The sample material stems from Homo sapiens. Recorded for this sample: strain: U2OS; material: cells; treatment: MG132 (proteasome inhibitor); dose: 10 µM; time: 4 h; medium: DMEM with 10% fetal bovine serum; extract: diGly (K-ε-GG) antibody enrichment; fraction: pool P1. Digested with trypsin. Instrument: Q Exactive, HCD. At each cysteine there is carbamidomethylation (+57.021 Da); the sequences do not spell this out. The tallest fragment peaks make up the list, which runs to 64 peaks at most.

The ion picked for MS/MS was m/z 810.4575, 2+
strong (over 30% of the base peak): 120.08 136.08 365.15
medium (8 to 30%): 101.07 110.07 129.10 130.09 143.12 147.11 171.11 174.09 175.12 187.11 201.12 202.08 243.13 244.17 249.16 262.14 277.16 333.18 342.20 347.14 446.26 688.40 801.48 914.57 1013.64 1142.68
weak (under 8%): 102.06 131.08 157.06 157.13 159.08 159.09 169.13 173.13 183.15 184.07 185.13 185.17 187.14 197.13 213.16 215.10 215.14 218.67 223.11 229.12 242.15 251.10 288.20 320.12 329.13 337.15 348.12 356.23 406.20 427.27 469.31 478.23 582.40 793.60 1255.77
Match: NSYLEVLLK(gg)LADK
ID confidence: very high, 99%
Mods: a diglycine remnant of ubiquitin on K9; Calculated monoisotopic mass: 1618.8930 Da; Precursor mass error: +4.6 ppm; Explained intensity: 73%; Source protein: Protein disulfide-isomerase A6 (PDIA6, Q15084); Protein positions: 314-326; Organism: Homo sapiens; Precursor neutral mass: 1618.900 Da; Residues whose order the peaks leave open: N1-S2
Identified fragments:
| m/z | ion |
|---|---|
| 136.08 | immonium Y |
| 365.15 | b3 |
| 202.08 | b2 |
| 347.14 | b3-H2O |
| 446.26 | y4 |
| 914.57 | y7 |
| 801.48 | y6 |
| 688.40 | y5 |
| 147.11 | y1 |
| 1142.68 | y9 |
| 129.10 | y1-H2O |
| 249.16 | internal-YL-CO |
| 174.09 | a2 |
| 333.18 | y3 |
| 1013.64 | y8 |
| 262.14 | y2 |
| 201.12 | internal-EV-CO |
| 243.13 | internal-LE |
| 277.16 | internal-YL |
| 342.20 | internal-LEV |
| 130.09 | y1-NH3 |
| 1255.77 | y10 |
| 348.12 | b3-NH3 |
| 469.31 | internal-LLK(gg) |
| 229.12 | internal-EV |
| 215.14 | internal-LE-CO |
| 356.23 | internal-LK(gg) |
| 427.27 | internal-K(gg)LA |
| 478.23 | b4 |
| 406.20 | internal-YLE |
| 337.15 | a3 |
| 251.10 | internal-SY |
| 223.11 | internal-SY-CO |
| 102.06 | immonium E |
| 213.16 | internal-VL |
| 185.17 | internal-VL-CO |
| 184.07 | b2-H2O |
| 582.40 | internal-LLK(gg)L |
| 157.13 | internal-LA-CO |
| 185.13 | internal-LA |